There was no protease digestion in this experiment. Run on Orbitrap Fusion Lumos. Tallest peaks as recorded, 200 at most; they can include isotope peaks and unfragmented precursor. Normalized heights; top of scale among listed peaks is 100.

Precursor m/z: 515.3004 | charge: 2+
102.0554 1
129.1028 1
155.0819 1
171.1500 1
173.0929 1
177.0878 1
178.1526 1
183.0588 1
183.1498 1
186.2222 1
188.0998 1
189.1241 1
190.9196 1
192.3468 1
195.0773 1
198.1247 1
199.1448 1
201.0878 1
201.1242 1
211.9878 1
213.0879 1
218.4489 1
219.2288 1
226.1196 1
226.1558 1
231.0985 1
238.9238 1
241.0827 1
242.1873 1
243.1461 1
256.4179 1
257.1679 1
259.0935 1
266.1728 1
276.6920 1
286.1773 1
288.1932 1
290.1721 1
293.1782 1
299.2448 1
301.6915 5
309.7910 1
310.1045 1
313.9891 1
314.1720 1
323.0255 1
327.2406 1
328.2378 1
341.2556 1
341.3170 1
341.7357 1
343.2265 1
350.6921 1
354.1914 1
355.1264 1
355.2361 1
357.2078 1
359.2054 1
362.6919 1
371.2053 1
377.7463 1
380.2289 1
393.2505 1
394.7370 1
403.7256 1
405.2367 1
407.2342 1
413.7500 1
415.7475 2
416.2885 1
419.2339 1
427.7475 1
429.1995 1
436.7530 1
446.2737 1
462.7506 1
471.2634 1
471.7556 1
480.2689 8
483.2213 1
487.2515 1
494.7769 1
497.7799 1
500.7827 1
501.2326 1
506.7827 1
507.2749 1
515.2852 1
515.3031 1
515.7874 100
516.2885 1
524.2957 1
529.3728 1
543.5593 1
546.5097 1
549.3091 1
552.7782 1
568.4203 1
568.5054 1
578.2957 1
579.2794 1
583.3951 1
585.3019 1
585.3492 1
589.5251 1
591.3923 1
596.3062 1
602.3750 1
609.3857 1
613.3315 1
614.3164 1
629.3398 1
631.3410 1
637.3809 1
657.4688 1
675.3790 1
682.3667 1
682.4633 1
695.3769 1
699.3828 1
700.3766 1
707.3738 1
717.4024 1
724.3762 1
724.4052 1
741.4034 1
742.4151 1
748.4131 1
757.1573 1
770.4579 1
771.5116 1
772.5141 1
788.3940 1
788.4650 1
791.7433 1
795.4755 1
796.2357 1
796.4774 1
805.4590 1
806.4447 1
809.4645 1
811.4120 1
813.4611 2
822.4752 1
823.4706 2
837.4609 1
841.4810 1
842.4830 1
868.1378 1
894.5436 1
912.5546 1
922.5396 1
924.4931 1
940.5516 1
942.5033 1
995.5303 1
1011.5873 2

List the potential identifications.
EENKIKVVA (prob. 99%)

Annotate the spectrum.
102.0554 a1
189.1241 y2
231.0985 a2
241.0827 b2-H2O
259.0935 b2
288.1932 y3
327.2406 int(KVV)
341.2556 int(IKV)
355.1264 b3-H2O
377.7463 y7-NH3^2
416.2885 y4
483.2213 b4-H2O
501.2326 b4
515.3031 precursor^2
529.3728 y5
596.3062 b5-H2O
614.3164 b5
657.4688 y6
724.4052 b6-H2O
742.4151 b6
771.5116 y7
772.5141 y7+i
823.4706 b7-H2O
841.4810 b7
842.4830 b7+i
912.5546 a8
922.5396 b8-H2O
940.5516 b8
Further peaks fit a co-eluting peptide: AEIDRRISA, charge 2, m/z 515.79; its peaks: y2 177.0878, b2 201.0878, y3 290.1721, b3 314.1720, b4 429.1995, y4 446.2737, b5 585.3019, y5 602.3750, y6 717.4024, b6 741.4034